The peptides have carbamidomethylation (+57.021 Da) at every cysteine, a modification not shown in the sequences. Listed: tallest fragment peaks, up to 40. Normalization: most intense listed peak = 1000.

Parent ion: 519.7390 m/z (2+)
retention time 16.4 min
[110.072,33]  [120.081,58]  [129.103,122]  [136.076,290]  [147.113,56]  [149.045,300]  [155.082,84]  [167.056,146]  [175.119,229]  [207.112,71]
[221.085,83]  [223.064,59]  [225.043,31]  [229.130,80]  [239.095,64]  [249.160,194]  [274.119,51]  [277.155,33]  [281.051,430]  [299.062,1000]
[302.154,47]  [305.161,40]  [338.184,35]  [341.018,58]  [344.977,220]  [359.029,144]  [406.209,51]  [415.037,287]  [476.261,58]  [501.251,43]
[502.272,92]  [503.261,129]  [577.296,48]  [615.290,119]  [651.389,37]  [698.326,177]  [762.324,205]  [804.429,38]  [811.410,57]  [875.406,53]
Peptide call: YLM(+15.99)NYYR 99%
Chemical formula: C48H67N11O13S
Monoisotopic mass: 1037.4641 Da
Source protein: GTPase Der (der, Q9KTW7)
Location: 440-446
Interpreted peaks:
136.076 immonium Y
175.119 y1
249.160 a2
277.155 b2
338.184 y2
501.251 y3
615.290 y4
698.326 y5-CH4SO
762.324 y5
811.410 y6-CH4SO
875.406 y6

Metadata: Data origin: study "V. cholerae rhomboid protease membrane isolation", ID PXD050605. Organism: Vibrio cholerae O1 biovar El Tor str. N16961. The sample: strain: N16961; material: membrane fraction; fraction: gel band 10. Proteolysis: trypsin. The mass spectrometer used for acquisition was Orbitrap Fusion Lumos.